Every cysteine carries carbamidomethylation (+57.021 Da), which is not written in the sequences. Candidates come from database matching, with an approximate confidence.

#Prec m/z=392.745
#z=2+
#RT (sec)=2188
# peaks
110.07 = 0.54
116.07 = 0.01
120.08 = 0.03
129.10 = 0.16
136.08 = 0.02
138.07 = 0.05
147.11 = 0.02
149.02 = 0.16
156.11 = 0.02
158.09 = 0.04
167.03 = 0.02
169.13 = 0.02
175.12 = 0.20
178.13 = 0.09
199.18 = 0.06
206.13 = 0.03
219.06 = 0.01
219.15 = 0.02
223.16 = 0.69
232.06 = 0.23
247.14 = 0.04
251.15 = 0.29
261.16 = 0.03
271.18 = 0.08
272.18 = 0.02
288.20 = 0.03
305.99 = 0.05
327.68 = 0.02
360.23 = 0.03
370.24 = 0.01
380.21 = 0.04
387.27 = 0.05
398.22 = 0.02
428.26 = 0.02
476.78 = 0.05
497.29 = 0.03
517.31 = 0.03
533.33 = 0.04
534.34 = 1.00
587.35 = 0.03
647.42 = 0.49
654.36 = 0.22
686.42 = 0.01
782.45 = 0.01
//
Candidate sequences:
* HIFVLR | 0.99
Molecular formula: C38H61N11O7
Theoretical neutral mass: 783.4755 Da
Matched intensity: 73%
Bond coverage: 5 of 5
Protein: Serine/threonine-protein kinase TAO1 (TAOK1, Q7L7X3)
Protein positions: 278-283
Taxon: Homo sapiens
Neutral mass: 783.475 Da
Order taken from the database: none
Fragment assignments:
534.34,y4
223.16,a2
110.07,immonium H
647.42,y5
251.15,b2
175.12,y1
271.18,y2-NH3
387.27,y3
380.21,b3-H2O
247.14,int. FV
158.09,y1-NH3
517.31,y4-NH3
360.23,int. IFV
120.08,immonium F
497.29,b4
288.20,y2
261.16,int. IF
398.22,b3
219.15,int. FV-CO
370.24,y3-NH3

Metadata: Sample origin: Homo sapiens. Digestion enzyme: trypsin. Note that fragmentation was by HCD.